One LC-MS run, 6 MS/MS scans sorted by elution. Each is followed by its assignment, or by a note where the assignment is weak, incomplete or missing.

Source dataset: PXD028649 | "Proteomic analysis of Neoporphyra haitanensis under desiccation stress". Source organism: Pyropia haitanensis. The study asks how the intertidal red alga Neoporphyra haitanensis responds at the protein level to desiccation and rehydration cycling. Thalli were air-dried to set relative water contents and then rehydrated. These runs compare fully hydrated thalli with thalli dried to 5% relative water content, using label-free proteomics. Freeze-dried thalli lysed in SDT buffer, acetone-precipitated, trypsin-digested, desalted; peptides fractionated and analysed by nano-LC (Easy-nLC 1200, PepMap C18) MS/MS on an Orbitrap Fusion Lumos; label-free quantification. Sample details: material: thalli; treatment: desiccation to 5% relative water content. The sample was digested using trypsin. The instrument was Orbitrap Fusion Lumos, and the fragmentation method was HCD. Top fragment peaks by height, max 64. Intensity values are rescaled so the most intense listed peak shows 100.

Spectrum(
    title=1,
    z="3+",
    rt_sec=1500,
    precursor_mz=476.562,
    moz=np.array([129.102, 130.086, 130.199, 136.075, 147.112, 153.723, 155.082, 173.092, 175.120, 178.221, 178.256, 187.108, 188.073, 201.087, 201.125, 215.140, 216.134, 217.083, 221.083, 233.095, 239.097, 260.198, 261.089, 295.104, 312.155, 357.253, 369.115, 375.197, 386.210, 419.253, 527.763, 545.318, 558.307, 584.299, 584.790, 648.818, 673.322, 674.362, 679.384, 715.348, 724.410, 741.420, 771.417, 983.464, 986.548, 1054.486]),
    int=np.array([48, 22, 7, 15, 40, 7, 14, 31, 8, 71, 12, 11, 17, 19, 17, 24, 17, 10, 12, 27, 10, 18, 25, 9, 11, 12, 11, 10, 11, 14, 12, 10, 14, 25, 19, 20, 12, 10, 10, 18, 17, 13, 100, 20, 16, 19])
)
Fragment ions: 129.102 = y(1)-H2O; 147.112 = y(1); 233.095 = a(2); 261.089 = b(2); 584.299 = y(11)(2+); 130.086 = y(1)-NH3; 983.464 = y(9); 648.818 = y(12)(2+); 1054.486 = y(10); 260.198 = y(2); 357.253 = y(3); 527.763 = y(10)(2+)
Ranked matches:
1) MEIATDEASTPIK + a sodium ion in place of a proton (+21.982 Da) (site open) [high]

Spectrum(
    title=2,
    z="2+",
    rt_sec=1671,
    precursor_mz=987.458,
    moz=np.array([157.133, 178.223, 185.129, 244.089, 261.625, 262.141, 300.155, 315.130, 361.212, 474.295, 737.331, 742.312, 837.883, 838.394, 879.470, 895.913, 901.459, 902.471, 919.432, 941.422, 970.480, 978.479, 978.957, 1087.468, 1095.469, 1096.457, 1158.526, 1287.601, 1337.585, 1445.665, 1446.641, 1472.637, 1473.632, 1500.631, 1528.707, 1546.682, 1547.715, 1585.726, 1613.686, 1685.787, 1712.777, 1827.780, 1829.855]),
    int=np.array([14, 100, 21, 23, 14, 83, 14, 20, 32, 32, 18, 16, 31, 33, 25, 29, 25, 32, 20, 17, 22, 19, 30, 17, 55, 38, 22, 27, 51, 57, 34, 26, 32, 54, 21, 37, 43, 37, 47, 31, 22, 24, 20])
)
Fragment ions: 262.141 = y(2); 1445.665 = y(15); 1095.469 = b(12); 1500.631 = b(17); 1337.585 = b(16); 1613.686 = b(18); 1546.682 = y(16); 1585.726 = a(18); 361.212 = y(3); 474.295 = y(4); 1473.632 = a(17) isotope; 837.883 = y(18)(2+); 978.957 = p-NH3(2+); 1287.601 = y(13); 1472.637 = a(17); 879.470 = y(9); 1827.780 = b(20); 1712.777 = b(19); 1158.526 = y(12); 185.129 = b(2); 1528.707 = y(16)-H2O; 315.130 = int ADGA; 157.133 = a(2); 300.155 = b(3)
Ranked matches:
1) LADGATGTEAADGGAGYLVDK + a sodium ion in place of a proton (+21.982 Da) (site open) [high]

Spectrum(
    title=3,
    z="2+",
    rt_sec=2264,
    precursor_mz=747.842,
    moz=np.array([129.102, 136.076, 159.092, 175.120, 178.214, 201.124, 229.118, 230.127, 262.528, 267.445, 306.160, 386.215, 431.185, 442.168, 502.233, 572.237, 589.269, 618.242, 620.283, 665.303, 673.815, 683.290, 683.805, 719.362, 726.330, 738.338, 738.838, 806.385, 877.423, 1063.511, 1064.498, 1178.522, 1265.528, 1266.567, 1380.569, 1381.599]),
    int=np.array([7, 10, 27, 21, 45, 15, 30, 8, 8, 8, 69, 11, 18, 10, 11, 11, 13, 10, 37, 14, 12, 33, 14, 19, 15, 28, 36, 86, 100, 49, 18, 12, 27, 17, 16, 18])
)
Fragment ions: 877.423 = y(8); 806.385 = y(7); 306.160 = y(2); 1063.511 = y(9); 620.283 = y(5); 738.838 = p-NH3(2+); 229.118 = b(2); 738.338 = p-H2O(2+); 159.092 = imm W; 175.120 = y(1); 719.362 = y(6); 431.185 = b(4); 1380.569 = y(12); 201.124 = a(2); 1178.522 = y(10)
Ranked matches:
1) IDSDWASVQADMR picked at isotope +1 [very high]
PTMs: none; Elemental formula: C62H96N18O23S; Matched intensity: 64%

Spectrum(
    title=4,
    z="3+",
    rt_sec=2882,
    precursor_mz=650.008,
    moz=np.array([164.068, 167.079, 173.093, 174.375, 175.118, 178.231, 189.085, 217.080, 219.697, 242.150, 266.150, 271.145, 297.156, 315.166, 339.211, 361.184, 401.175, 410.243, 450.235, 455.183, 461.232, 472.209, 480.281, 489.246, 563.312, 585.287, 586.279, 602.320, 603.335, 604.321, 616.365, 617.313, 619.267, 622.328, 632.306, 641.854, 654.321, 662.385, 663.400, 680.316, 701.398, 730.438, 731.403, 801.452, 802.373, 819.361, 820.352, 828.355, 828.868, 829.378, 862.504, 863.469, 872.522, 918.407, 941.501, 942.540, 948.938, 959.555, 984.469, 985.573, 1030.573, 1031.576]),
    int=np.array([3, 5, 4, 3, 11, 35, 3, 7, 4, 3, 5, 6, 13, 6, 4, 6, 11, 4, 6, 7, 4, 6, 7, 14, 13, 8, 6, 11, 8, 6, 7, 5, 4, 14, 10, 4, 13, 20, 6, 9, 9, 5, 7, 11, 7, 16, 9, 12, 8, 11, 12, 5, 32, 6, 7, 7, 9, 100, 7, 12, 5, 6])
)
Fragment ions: none made
Ranked matches: unidentified

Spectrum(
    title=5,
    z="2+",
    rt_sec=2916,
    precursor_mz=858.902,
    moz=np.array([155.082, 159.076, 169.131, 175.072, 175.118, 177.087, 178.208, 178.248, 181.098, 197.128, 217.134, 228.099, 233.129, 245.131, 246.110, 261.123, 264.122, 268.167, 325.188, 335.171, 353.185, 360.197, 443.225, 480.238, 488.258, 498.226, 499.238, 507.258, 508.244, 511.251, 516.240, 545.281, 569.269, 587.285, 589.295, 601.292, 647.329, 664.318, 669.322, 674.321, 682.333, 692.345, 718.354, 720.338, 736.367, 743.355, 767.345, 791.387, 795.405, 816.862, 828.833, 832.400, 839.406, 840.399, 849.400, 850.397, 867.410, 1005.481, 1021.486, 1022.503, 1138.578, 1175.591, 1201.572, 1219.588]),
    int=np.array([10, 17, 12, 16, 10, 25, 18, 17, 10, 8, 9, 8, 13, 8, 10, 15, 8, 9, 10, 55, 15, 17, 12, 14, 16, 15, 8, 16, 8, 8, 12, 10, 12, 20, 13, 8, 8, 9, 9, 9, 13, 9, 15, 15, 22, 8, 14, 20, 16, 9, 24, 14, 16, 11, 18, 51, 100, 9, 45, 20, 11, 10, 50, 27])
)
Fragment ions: 867.410 = b(7); 850.397 = y(9); 1201.572 = b(11)-H2O; 1021.486 = b(9); 1219.588 = b(11); 177.087 = y(2); 736.367 = b(6); 587.285 = int PGPTYA; 849.400 = b(7)-H2O; 159.076 = y(2)-H2O; 507.258 = b(4); 175.072 = int SS; 720.338 = int PYVTQM; 353.185 = int PGPT; 261.123 = int PY; 718.354 = b(6)-H2O; 498.226 = y(5); 233.129 = int PY-CO; 155.082 = int PG; 246.110 = y(3)-H2O; 217.134 = a(2); 264.122 = y(3); 245.131 = b(2)
Ranked matches:
1) FPYVTQMPGPTYASSA [very high]
PTMs: none; Elemental formula: C79H113N17O24S; Matched intensity: 50%

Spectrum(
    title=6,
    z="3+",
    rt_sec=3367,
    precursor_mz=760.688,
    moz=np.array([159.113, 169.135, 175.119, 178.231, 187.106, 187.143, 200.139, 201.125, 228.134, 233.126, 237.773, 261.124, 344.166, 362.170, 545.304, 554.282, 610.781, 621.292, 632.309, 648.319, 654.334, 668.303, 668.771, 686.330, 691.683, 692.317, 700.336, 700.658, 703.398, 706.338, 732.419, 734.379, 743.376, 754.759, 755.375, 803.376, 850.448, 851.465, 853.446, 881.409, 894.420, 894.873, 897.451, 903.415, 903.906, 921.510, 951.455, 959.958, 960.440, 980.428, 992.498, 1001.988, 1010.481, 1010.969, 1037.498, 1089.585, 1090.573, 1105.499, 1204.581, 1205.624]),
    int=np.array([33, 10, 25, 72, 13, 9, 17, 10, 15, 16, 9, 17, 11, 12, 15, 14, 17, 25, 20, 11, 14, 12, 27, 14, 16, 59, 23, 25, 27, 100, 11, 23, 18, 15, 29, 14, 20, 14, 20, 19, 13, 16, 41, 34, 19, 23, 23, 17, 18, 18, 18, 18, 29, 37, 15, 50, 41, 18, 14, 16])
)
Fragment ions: 706.338 = y(19)(3+); 897.451 = y(8); 903.415 = y(16)(2+); 1010.481 = y(18)(2+); 175.119 = y(1); 621.292 = y(6); 734.379 = y(7); 261.124 = b(2); 959.958 = y(17)(2+); 233.126 = a(2); 894.873 = y(16)-NH3(2+); 362.170 = b(3); 344.166 = b(3)-H2O
Ranked matches:
1) YPTIGELQSIQDYLSTGSNR with a calcium ion in place of two protons (+37.947 Da); the site is not settled [low]